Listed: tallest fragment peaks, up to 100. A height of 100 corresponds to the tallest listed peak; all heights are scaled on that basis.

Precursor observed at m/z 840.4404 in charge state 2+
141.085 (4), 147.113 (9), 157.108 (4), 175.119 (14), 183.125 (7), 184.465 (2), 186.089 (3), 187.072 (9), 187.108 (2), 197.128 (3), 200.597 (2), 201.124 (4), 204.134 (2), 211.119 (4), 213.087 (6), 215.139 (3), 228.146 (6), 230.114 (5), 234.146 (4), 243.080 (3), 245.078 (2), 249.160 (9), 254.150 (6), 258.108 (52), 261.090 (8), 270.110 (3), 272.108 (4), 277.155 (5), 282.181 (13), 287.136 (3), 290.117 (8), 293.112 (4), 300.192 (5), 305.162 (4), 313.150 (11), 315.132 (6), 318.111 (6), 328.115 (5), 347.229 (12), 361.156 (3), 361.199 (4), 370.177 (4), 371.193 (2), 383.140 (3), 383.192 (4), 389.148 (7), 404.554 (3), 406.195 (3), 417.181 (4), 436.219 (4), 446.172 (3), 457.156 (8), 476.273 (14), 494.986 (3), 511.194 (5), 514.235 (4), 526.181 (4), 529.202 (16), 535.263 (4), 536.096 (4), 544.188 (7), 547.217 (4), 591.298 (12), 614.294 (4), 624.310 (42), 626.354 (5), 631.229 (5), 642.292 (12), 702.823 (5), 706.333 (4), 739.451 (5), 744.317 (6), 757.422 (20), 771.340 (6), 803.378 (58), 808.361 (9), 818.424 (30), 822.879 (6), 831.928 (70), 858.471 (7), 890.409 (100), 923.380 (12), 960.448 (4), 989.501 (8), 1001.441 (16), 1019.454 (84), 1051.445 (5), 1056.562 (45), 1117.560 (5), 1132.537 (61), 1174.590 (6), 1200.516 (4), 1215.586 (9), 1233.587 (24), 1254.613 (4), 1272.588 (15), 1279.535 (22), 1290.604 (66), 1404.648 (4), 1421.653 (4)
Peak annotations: y1 175.119, y5 624.310, y11 1254.613, b2 228.146, b6 626.354, b7 739.451, b10 1056.562, y1-H2O 157.108, y2-NH3 305.162, b2-NH3 211.119, precursor-NH3++ 831.928
Putative IDs: {"RAPTTVLTTDTSNFR": "90%"}
Formula: C71H118N22O25 | Theoretical neutral mass: 1678.8638 Da | Precursor error: +1.4 ppm | Backbone bonds with an ion: 6 of 14

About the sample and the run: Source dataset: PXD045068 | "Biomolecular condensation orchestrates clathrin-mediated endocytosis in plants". Sample species: Arabidopsis thaliana. Sample details: strain: PSB-D; material: cell suspension culture. The enzyme used for digestion was trypsin. Analysis was carried out on Q Exactive.